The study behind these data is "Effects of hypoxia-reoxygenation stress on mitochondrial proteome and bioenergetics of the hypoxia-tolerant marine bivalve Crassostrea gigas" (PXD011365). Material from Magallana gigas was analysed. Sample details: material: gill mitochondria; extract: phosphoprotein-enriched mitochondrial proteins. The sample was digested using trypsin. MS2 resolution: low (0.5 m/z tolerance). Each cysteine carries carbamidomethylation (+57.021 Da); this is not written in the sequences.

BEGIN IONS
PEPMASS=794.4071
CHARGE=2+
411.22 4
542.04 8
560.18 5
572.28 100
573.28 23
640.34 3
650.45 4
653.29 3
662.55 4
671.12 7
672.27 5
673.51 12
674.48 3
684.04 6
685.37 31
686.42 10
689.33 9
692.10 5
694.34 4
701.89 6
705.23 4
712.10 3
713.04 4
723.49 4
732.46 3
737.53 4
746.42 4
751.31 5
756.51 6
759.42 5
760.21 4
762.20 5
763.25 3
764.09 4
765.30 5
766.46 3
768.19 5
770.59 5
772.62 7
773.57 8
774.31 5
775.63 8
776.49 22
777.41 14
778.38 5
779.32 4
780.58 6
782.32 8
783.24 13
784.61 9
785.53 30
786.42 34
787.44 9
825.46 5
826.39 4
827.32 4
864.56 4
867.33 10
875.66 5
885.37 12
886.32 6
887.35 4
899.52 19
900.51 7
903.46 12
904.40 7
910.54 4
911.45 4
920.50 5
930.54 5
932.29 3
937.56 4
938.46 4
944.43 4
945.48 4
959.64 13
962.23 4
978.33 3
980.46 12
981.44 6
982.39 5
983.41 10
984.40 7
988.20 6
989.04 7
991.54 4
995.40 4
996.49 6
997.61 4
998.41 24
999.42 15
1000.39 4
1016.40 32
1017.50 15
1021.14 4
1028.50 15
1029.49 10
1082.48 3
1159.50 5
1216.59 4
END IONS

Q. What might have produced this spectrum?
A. {"ELEGMELTLPQATR": "99%"}

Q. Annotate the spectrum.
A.
572.28 y5
685.37 y6
786.42 y7
899.52 y8
1028.50 y9
1159.50 y10
1216.59 y11
673.51 y12 2+
560.18 b5
689.33 b6
903.46 b8
1016.40 b9
411.22 b4-H2O
885.37 b8-H2O
998.41 b9-H2O
785.53 parent-H2O 2+
573.28 y5 13C
686.42 y6 13C
787.44 y7 13C
886.32 b8-H2O 13C
900.51 y8 13C
904.40 b8 13C
999.42 b9-H2O 13C
1017.50 b9 13C
1029.49 y9 13C

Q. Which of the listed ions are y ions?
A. y5, y6, y7, y8, y9, y10, y11 and y12.